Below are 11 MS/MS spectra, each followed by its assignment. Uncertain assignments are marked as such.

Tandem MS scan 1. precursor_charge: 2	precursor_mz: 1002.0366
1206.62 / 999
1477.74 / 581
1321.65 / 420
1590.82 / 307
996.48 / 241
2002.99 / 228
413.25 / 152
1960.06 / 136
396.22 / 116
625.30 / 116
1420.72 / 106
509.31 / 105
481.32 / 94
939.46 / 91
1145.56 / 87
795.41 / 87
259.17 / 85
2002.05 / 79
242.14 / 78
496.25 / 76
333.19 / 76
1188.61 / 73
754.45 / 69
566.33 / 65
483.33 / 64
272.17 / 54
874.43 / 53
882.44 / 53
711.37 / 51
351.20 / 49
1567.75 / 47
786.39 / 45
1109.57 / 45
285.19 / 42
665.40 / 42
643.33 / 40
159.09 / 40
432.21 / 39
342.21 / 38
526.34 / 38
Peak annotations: 342.21: int. GLK[+43.0058], 396.22: b(4)-NH3, 413.25: b(4), 496.25: y(3), 509.31: b(5)-NH3, 526.34: b(5), 566.33: b(6)-NH3, 625.30: y(4), 665.40: b(7)-NH3, 795.41: y(6), 882.44: y(7), 939.46: y(8), 996.48: y(9), 1109.57: y(10), 1188.61: y(11)-H2O, 1206.62: y(11), 1321.65: y(12), 1420.72: y(13), 1477.74: y(14), 1590.82: y(15)
Sequence: AGLK[+43.0058]LGVDPLGGSGIEYWK (confidence 90%)
Monoisotopic mass: 2002.0524 Da
Mass error: +3.1 ppm
Bonds covered: 12 of 18

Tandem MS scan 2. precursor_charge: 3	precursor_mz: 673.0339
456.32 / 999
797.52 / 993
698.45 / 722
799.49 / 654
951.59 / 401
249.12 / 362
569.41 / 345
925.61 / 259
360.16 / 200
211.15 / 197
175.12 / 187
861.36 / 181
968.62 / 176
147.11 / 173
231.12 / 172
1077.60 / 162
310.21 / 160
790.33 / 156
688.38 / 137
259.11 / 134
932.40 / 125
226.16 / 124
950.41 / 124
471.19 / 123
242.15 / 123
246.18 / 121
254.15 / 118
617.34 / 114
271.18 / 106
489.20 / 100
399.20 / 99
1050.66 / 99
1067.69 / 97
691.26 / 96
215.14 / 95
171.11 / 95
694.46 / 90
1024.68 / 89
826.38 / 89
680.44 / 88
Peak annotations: 147.11: y(1), 171.11: int. VA, 211.15: int. LP, 242.15: int. VAA, 246.18: y(2), 249.12: a(2), 259.11: b(2)-H2O, 271.18: int. VK[+43.0058], 310.21: int. PLV, 360.16: b(3)-H2O, 456.32: y(4), 489.20: b(4)-H2O, 569.41: y(5), 680.44: y(6)-H2O, 691.26: b(6)-H2O, 698.45: y(6), 790.33: b(7)-H2O, 797.52: y(7), 861.36: b(8)-H2O, 932.40: b(9)-H2O, 950.41: b(9), 951.59: y(8)-NH3, 968.62: y(8), 1050.66: y(9)-NH3, 1067.69: y(9)
Sequence: EFTESDVAAVK[+43.0058]VELPLVK (confidence 40%)

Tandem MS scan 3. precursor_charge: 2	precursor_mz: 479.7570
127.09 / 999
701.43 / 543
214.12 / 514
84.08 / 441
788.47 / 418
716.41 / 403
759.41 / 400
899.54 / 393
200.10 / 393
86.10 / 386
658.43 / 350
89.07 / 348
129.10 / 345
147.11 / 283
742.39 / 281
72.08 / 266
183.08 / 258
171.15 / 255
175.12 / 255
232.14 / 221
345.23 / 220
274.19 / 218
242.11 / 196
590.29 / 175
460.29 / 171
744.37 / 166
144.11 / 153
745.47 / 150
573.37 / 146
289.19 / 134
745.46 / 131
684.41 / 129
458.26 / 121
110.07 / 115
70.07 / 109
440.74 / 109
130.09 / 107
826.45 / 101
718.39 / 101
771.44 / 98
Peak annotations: 86.10: L/I immonium, 175.12: y(1), 183.08: b(2)-NH3, 200.10: b(2), 232.14: y(2), 345.23: y(3), 742.39: y(6)-NH3, 759.41: y(6)
Sequence: AQNEK[+43.0058]IGR (confidence 85%)
Monoisotopic mass: 957.4992 Da
Mass error: +0.3 ppm
Bonds covered: 4 of 7

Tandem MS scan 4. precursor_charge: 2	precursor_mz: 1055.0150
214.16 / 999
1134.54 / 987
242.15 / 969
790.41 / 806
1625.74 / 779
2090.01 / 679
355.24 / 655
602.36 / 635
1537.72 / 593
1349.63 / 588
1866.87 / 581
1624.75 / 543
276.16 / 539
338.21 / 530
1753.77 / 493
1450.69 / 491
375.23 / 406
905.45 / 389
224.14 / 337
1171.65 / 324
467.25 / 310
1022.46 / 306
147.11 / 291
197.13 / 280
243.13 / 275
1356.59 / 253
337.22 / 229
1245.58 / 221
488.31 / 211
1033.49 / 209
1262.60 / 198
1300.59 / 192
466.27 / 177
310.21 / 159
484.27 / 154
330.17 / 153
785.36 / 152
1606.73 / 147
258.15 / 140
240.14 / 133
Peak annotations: 147.11: y(1), 214.16: a(2), 224.14: b(2)-H2O, 242.15: b(2), 243.13: int. IE, 258.15: y(2)-H2O, 276.16: y(2), 330.17: int. IES, 337.22: b(3)-H2O, 338.21: b(3)-NH3, 355.24: b(3), 375.23: y(3), 466.27: b(4)-H2O, 467.25: b(4)-NH3, 484.27: b(4), 488.31: y(4), 602.36: y(5), 790.41: y(7), 905.45: y(8), 1033.49: y(9), 1134.54: y(10), 1245.58: y(11)-NH3, 1262.60: y(11), 1300.59: b(12)-H2O, 1349.63: y(12), 1450.69: y(13), 1537.72: y(14), 1606.73: y(15)-H2O, 1624.75: y(15), 1753.77: y(16), 1866.87: y(17)
Sequence: QLIESSTSQTQDGMNLVEK picked at isotope +1 (confidence 99%)
Monoisotopic mass: 2107.0103 Da
Bonds covered: 16 of 18

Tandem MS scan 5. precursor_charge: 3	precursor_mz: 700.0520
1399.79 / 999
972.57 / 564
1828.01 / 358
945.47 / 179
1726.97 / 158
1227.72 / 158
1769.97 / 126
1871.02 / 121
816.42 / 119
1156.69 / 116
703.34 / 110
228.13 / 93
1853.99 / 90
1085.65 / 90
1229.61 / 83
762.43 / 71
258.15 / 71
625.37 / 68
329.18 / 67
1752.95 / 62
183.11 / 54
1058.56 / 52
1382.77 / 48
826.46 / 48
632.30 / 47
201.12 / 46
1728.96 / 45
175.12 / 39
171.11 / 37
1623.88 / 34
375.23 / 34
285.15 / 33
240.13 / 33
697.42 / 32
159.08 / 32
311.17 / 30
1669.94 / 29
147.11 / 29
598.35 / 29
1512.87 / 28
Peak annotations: 147.11: y(1), 159.08: int. TG, 183.11: int. VT-H2O, 201.12: int. VT, 228.13: b(3), 258.15: y(2)-H2O, 311.17: b(4)-H2O, 329.18: b(4), 375.23: y(3), 598.35: int. PLHHL, 625.37: y(5), 697.42: int. PLHHLV, 762.43: y(6), 972.57: y(8), 1085.65: y(9), 1156.69: y(10), 1227.72: y(11), 1512.87: y(13), 1752.95: y(16)-NH3, 1769.97: y(16), 1853.99: y(17)-NH3, 1871.02: y(17)
Sequence: AGVTGAENK[+43.0058]AALPLHHLVEK (confidence 90%)
Monoisotopic mass: 2097.1331 Da
Mass error: +0.5 ppm
Bonds covered: 11 of 19

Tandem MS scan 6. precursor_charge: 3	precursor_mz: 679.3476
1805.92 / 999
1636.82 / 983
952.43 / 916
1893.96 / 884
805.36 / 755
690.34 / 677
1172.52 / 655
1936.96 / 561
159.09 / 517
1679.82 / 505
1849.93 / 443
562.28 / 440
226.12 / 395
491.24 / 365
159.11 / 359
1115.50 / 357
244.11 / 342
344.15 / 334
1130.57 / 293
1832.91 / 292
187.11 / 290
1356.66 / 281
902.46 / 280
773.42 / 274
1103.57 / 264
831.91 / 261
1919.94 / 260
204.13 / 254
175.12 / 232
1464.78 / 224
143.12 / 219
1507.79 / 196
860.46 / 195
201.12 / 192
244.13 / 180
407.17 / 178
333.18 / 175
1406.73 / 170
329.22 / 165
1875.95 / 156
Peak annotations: none
Sequence: not identified

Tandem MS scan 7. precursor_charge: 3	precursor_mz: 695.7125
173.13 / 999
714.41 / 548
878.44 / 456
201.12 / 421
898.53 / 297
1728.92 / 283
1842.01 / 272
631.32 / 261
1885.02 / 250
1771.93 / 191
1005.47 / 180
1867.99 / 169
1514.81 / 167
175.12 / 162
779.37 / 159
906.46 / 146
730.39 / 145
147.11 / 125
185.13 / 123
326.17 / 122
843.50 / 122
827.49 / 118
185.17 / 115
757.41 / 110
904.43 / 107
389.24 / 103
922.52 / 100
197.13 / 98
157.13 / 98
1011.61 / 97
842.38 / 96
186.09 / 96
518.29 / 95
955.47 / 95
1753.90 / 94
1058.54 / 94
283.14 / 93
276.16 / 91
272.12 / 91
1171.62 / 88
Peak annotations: 147.11: y(1), 157.13: int. IA-CO, 173.13: a(2), 185.13: int. IA, 197.13: int. PV, 201.12: b(2), 276.16: y(2), 326.17: int. PVE, 389.24: y(3), 518.29: y(4), 714.41: y(6), 757.41: y(13)++, 827.49: y(7), 898.53: y(8), 1011.61: y(9), 1753.90: y(15)-H2O, 1771.93: y(15), 1867.99: y(16)-NH3, 1885.02: y(16)
Sequence: SIISK[+43.0058]YSDHIALPVEIEK (confidence 90%)
Monoisotopic mass: 2084.1154 Da
Mass error: +0.1 ppm
Bonds covered: 11 of 17

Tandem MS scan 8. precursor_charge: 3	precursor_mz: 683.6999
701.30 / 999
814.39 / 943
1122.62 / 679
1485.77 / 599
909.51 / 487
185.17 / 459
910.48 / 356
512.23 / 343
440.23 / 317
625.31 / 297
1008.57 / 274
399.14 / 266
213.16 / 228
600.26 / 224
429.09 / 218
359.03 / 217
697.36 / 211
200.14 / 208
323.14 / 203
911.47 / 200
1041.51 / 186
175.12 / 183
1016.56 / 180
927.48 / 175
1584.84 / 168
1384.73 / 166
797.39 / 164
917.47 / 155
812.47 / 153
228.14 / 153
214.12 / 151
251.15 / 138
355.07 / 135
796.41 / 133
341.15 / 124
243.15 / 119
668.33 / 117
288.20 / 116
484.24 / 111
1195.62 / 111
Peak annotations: 185.17: a(2), 200.14: int. LN-CO, 213.16: b(2), 214.12: int. VN, 228.14: int. LN, 243.15: int. NK, 251.15: int. HL, 399.14: int. TC[+57.0215]H, 440.23: y(4), 512.23: int. ITC[+57.0215]H, 600.26: y(5), 668.33: int. PVEEVN, 701.30: y(6), 814.39: y(7), 909.51: b(8), 927.48: y(8), 1008.57: b(9), 1041.51: y(9), 1122.62: b(10)
Sequence: VLNKPVEEVNIITC[+57.0215]HLGN (confidence 90%)
Monoisotopic mass: 2048.0725 Da
Mass error: +2.6 ppm
Bonds covered: 8 of 17
Peptide ends: one end was not made by the enzyme

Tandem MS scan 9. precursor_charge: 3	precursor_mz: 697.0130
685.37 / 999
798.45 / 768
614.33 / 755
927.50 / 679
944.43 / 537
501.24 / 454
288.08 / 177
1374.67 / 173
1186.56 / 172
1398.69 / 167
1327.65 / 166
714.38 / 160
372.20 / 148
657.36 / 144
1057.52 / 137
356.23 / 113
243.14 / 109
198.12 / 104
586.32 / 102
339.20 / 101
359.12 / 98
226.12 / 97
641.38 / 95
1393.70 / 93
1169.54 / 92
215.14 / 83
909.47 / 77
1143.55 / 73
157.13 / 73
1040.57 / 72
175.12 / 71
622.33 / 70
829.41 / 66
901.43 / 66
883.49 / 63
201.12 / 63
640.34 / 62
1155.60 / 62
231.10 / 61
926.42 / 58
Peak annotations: none
Sequence: no peptide assigned

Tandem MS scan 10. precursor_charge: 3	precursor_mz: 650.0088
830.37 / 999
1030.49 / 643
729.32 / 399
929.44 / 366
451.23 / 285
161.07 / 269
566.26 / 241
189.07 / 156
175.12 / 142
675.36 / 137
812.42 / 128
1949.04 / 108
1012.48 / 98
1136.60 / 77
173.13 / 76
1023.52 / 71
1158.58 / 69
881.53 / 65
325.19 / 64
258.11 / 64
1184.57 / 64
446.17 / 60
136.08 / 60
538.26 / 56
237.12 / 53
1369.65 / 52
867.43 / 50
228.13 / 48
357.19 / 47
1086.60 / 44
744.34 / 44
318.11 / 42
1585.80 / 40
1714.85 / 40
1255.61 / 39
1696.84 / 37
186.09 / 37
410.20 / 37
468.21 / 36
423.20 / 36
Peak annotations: 175.12: y(1), 675.36: y(5), 812.42: y(6), 867.43: b(9), 1023.52: b(11), 1136.60: b(12)
Sequence: [+27.9949]-GGVSLRPGDGVIHSWLNR (confidence 15%) or GGVS[+27.9949]LRPGDGVIHSWLNR (confidence 15%)
The doubt is over which residue is modified.

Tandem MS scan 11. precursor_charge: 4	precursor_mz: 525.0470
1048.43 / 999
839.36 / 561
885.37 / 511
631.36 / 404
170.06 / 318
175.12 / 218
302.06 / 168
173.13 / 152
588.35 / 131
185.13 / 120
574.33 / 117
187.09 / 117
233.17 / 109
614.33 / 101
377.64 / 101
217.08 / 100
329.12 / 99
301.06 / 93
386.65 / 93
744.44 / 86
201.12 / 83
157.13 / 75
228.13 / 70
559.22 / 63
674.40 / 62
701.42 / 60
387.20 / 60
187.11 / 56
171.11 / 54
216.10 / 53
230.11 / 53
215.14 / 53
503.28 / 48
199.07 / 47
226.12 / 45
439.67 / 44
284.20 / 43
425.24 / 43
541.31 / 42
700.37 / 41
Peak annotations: 157.13: a(2), 175.12: y(1), 185.13: b(2), 228.13: int. AVG, 284.20: b(3), 541.31: b(6), 574.33: y(4), 614.33: y(5)-NH3, 631.36: y(5), 744.44: y(6)
Sequence: LAVGEALTNIAATQIGDIK[+43.0058]R (confidence 40%)

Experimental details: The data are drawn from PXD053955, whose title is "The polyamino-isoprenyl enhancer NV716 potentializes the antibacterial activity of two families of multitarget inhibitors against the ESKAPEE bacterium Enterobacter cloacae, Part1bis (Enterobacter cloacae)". Species sampled: Enterobacter cloacae. The protease used was trypsin. The experiment used Q Exactive Plus as its mass spectrometer. Fragments with a clear isotope pattern were recalculated as singly charged ions.